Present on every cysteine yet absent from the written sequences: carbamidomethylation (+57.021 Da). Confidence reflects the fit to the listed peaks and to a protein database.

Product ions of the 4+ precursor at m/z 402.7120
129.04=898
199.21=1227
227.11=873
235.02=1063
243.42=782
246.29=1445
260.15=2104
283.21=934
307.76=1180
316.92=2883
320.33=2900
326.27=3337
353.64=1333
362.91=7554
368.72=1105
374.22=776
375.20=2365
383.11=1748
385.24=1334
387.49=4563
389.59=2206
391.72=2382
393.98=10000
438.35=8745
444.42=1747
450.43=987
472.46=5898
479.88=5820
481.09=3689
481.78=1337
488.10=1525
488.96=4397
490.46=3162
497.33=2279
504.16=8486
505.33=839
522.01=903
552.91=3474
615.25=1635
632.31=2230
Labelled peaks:
* 260.15 = y2+
* 375.20 = y3+
* 504.16 = y4+
* 632.31 = y5+
* 316.92 = y5++
* 438.35 = b7++
* 488.96 = b8++
* 326.27 = b8+++
* 552.91 = b9++
* 450.43 = b11+++
* 129.04 = y1-H2O+
* 615.25 = y5-NH3+
* 227.11 = b2-NH3+
* 479.88 = b8-H2O++
* 505.33 = y4+ isotope
Likeliest peptide: KDQFKEVTQEDLK
Chance of being right: 99%
Mods: none
Molecular formula: C70H114N18O25
Calculated mass: 1606.8203 Da
Error: -0.8 ppm
Matched intensity: 44%
Cleavages seen: 5 of 12
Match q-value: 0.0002
Protein: Alkyl hydroperoxide reductase C (ahpC, P0A0B5)
Species: Staphylococcus aureus
Measured neutral mass: 1606.819 Da

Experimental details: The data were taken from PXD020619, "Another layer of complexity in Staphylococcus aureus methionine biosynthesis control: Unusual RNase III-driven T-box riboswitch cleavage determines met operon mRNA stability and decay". The sample under study is from Staphylococcus aureus subsp. aureus str. Newman. Sample conditions: strain: Newman; material: cells; medium: chemically defined medium without methionine; treatment: methionine addition after methionine deprivation; dose: 10 mM methionine; time: 60 min after methionine addition; method: Orbitrap Elite, label-free. Peptides were produced with trypsin as the protease. Fragmentation used: CID. Fragments were measured at unit resolution, so match them within 0.5 m/z.